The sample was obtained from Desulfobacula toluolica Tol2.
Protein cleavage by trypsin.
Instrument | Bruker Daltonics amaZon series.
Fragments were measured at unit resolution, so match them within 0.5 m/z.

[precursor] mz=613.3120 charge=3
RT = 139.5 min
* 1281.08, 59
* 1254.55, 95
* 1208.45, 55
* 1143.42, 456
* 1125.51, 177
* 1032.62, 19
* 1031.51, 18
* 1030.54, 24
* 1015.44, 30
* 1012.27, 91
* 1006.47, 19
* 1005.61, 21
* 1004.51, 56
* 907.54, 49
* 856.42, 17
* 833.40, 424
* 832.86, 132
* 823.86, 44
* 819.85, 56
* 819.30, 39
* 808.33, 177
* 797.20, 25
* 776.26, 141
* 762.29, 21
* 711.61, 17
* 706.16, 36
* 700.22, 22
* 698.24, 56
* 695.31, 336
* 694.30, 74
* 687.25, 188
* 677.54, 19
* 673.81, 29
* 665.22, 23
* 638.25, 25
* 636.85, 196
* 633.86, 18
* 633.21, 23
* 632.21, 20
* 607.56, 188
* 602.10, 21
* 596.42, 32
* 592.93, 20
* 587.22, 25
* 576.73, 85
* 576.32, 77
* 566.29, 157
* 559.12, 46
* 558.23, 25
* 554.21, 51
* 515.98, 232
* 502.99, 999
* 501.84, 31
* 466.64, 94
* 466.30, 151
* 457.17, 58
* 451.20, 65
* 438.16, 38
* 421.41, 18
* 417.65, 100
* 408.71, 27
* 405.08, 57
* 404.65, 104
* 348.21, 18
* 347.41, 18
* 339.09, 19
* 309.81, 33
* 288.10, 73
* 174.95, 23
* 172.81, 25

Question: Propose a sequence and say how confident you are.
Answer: KWETAAFPVIEDYIR (secure, 99%)

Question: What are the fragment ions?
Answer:
ion	m/z
y1	174.95
y2	288.10
y3	451.20
y4	566.29
y5	695.31
y6	808.33
y6^2	404.65
y7	907.54
y8	1004.51
y8^2	502.99
y9^2	576.73
y13^2	762.29
b6	687.25
b7^2	417.65
b8^2	466.30
b9	1030.54
b9^2	515.98
b10	1143.42
b11^2	636.85
b12^2	694.30
b13^2	776.26
b14^2	832.86
y11-H2O^2	638.25
b7-H2O^2	408.71
b8-H2O^2	457.17
b10-H2O	1125.51
b11-H2O	1254.55
precursor-H2O^3	607.56
y8 13C	1005.61
b9 13C	1031.51